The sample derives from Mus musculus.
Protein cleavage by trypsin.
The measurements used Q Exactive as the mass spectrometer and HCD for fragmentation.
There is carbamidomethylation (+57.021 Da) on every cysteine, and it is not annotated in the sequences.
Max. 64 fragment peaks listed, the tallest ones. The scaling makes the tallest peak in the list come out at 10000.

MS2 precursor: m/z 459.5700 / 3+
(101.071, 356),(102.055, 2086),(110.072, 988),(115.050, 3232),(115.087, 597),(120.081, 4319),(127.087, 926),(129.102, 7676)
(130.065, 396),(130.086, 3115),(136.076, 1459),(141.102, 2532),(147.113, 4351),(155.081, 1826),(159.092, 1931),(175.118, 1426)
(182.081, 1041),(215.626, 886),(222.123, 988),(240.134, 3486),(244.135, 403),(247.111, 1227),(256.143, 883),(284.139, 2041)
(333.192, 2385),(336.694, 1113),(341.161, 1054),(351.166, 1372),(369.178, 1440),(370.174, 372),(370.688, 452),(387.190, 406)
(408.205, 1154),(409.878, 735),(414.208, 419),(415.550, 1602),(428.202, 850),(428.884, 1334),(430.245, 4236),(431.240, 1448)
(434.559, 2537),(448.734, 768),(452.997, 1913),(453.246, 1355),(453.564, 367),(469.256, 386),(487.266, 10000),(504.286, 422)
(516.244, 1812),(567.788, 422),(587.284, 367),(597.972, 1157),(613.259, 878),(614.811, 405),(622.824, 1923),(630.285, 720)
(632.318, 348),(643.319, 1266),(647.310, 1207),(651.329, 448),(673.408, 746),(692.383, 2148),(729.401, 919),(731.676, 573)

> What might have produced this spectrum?
  EKEFNK(gg)GPWK (confidence 99%)

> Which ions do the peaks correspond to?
[(102.055, "a1"), (120.081, "imm(F)"), (127.087, "int(GP-CO)"), (129.102, "y1-H2O"), (130.086, "y1-NH3"), (147.113, "y1"), (155.081, "int(GP)"), (159.092, "imm(W)"), (215.626, "y3++"), (240.134, "b2-H2O"), (244.135, "y4++"), (256.143, "int(PW-CO)"), (284.139, "int(PW)"), (333.192, "y2"), (341.161, "int(GPW)"), (369.178, "b3-H2O"), (387.190, "b3"), (414.208, "int(NK(gg)G)"), (430.245, "y3"), (453.564, "precursor-H2O+++"), (469.256, "y4-H2O"), (487.266, "y4"), (516.244, "b4-H2O"), (630.285, "b5-H2O"), (729.401, "y5")]